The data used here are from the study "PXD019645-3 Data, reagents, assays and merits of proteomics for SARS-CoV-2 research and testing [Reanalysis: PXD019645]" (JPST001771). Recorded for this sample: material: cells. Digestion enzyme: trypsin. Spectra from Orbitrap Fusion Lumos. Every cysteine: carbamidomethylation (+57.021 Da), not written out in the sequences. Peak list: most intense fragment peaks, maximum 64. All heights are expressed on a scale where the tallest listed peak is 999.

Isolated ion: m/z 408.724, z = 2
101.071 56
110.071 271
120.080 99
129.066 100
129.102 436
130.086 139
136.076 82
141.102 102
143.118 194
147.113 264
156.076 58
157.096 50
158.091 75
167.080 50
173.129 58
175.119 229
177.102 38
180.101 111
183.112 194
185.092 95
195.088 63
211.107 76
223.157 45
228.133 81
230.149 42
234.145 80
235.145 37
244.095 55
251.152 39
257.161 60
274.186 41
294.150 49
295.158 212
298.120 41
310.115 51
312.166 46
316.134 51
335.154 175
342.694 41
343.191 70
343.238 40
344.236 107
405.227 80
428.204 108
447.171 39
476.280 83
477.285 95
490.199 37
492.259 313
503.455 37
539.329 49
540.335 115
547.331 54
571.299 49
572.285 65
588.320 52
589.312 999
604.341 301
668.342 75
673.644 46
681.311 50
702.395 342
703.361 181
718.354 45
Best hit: INPSMVR
Chance of being right: 0.99
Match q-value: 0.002
Neutral mass: 815.433 Da
Order not fixed by the main ion series: none
Labelled peaks:
101.071 56 unknown
110.071 271 unknown
120.080 99 unknown
129.066 100 unknown
129.102 436 unknown
130.086 139 unknown
136.076 82 unknown
141.102 102 unknown
143.118 194 unknown
147.113 264 unknown
156.076 58 unknown
157.096 50 unknown
158.091 75 y1-NH3
167.080 50 unknown
173.129 58 unknown
175.119 229 y1
177.102 38 unknown
180.101 111 unknown
183.112 194 unknown
185.092 95 unknown
195.088 63 unknown
211.107 76 b2-NH3
223.157 45 unknown
228.133 81 b2
230.149 42 unknown
234.145 80 unknown
235.145 37 unknown
244.095 55 unknown
251.152 39 unknown
257.161 60 y2-NH3
274.186 41 y2
294.150 49 unknown
295.158 212 y5++
298.120 41 PSM-H2O internal
310.115 51 unknown
312.166 46 unknown
316.134 51 PSM internal
335.154 175 unknown
342.694 41 unknown
343.191 70 unknown
343.238 40 unknown
344.236 107 unknown
405.227 80 y3
428.204 108 unknown
447.171 39 unknown
476.280 83 unknown
477.285 95 unknown
490.199 37 unknown
492.259 313 y4
503.455 37 unknown
539.329 49 unknown
540.335 115 unknown
547.331 54 unknown
571.299 49 y5-H2O
572.285 65 y5-NH3
588.320 52 unknown
589.312 999 y5
604.341 301 unknown
668.342 75 unknown
673.644 46 unknown
681.311 50 unknown
702.395 342 unknown
703.361 181 y6
718.354 45 unknown